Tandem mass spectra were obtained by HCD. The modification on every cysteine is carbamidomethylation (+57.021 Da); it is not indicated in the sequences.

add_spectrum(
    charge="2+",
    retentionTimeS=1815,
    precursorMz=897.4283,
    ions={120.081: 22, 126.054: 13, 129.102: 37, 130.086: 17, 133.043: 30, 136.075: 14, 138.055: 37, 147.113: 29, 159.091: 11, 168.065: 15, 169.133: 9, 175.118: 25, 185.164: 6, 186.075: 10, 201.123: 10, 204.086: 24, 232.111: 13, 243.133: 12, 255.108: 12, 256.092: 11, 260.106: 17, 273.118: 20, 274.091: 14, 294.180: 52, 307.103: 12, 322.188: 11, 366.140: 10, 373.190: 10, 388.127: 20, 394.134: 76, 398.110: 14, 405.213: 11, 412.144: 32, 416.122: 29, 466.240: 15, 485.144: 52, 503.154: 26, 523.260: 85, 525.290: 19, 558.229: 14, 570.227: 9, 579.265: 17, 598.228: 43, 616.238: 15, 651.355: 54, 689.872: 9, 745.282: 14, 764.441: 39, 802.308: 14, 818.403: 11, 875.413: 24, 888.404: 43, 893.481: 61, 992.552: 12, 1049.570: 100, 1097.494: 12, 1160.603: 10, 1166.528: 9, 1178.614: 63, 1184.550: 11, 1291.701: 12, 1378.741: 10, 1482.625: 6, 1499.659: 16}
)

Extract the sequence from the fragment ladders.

Precursor neutral mass is 1792.842 Da (m/z 897.4283, charge state 2+).

y series, C-terminal end first, starting from the mass of water plus a proton (19.018):
y1 175.118: +156.100 = R
y2 322.188: +147.070 = F
y4 466.240: +144.052 = a gap (could be G + S, in either order)
y5 523.260: +57.020 = G
y6 651.355: +128.095 = K
y7 764.441: +113.086 = L/I
y8 893.481: +129.040 = E
y9 992.552: +99.071 = V
y10 1049.570: +57.018 = G
y11 1178.614: +129.044 = E
y12 1291.701: +113.087 = L/I
y13 1378.741: +87.040 = S
Interval from the last y ion to the full peptide (MH+): 415.11 = a gap that this step does not resolve

b series from the N-terminal end, starting value H+ (1.007):
b ion 256.092: +255.085 = a gap that this step does not resolve
b ion 416.122: +160.030 = C(+57.02)
b ion 503.154: +87.032 = S
b ion 616.238: +113.084 = L/I
b ion 745.282: +129.044 = E
b ion 802.308: +57.026 = G

Putting the steps together: <gap 255.085>CSLEGVELKG<gap 144.052>FR. This is not a full sequence. Each L may be isoleucine.

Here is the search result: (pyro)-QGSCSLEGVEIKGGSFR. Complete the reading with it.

255.085: (pyro)-QGS, 255.086 by calculation
144.052: GS, 144.053 by calculation
Whole peptide: calculated 1792.841 Da, measured 1792.842.

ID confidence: firm, 99%
Peak assignments: {"1049.570": "y10", "523.260": "y5", "1178.614": "y11", "893.481": "y8", "651.355": "y6", "485.144": "b5-H2O", "598.228": "b6-H2O", "764.441": "y7", "133.043": "immonium C(cam)", "416.122": "b4", "503.154": "b5", "175.118": "y1", "120.081": "immonium F", "388.127": "a4", "525.290": "y10^2+", "466.240": "y4", "616.238": "b6", "398.110": "b4-H2O", "802.308": "b8", "745.282": "b7", "1291.701": "y12", "992.552": "y9", "243.133": "LE internal", "322.188": "y2", "256.092": "b3", "1160.603": "y11-H2O", "201.123": "SL internal", "1378.741": "y13", "689.872": "y13^2+"}